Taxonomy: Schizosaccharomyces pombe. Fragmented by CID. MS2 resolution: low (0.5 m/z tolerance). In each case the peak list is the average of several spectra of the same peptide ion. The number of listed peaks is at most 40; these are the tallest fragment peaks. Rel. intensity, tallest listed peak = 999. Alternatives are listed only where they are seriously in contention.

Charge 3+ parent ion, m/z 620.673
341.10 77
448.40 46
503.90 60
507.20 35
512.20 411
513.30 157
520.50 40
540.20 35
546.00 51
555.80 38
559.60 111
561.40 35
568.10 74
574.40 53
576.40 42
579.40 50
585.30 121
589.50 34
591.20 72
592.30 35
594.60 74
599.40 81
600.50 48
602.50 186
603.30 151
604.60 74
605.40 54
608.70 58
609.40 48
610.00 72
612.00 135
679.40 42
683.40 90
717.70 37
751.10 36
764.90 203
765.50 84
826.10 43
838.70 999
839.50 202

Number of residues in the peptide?
Its length is 17 residues.

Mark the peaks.
341.10 y3 +PPK, 555.80 y10(2+), 683.40 y13(2+) +LAA, 764.90 y14(2+) +Y, 838.70 y15(2+) +F, 559.60 y15(3+), 679.40 b6

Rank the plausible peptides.
ALFYLAAAVSDFHIPPK
P(correct): 99%
Alternatives: none found

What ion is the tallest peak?
m/z 838.70 is due to y15(2+), that is, the last 15 residues (FYLAAAVSDFHIPPK), charge 2+.

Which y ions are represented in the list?
y3, y10, y13, y14 and y15.

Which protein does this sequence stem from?
Uncharacterized protein C4B3.18 (SPCC4B3.18, Q9USK7), residues 173 to 189.

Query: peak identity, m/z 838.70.
m/z 838.70, ion y15(2+), the last 15 residues (FYLAAAVSDFHIPPK), charge 2+.